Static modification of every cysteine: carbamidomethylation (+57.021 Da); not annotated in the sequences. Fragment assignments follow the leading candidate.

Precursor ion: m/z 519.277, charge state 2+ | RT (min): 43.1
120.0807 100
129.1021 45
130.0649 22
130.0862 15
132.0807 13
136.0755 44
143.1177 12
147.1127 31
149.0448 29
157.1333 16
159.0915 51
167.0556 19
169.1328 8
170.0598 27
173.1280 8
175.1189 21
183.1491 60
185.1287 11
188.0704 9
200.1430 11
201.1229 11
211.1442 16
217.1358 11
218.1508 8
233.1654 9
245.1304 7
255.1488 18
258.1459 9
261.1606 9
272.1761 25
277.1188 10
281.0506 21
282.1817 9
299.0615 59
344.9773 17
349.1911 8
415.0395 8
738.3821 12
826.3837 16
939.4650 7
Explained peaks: immonium F (120.0807) | y1-H2O+ (129.1021) | y1-NH3+ (130.0862) | y1+ (147.1127) | immonium W (159.0915) | y2-NH3+ (201.1229) | y2+ (218.1508) | a2+ (272.1761) | y3+ (349.1911) | y6+ (738.3821)
Ranked matches:
- WLLFEMAK, almost certain
Chemical formula: C51H76N10O11S
Calculated monoisotopic mass: 1036.5416 Da
Backbone bonds with an ion: 4 of 7
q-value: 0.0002
Residues the ladder does not order: W1-L2, L3-E5

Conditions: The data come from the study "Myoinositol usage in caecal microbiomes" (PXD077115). Organism of origin: Gallus gallus. The sample: material: enrichment culture cell pellet from caecal digesta; treatment: 13C-labelled myo-inositol, 1 mM; dose: 1 mM; time: 8 hour incubation; medium: anaerobic minimal medium, 39 °C. Protease used: trypsin. Fragmentation by HCD; spectra measured on Q Exactive HF.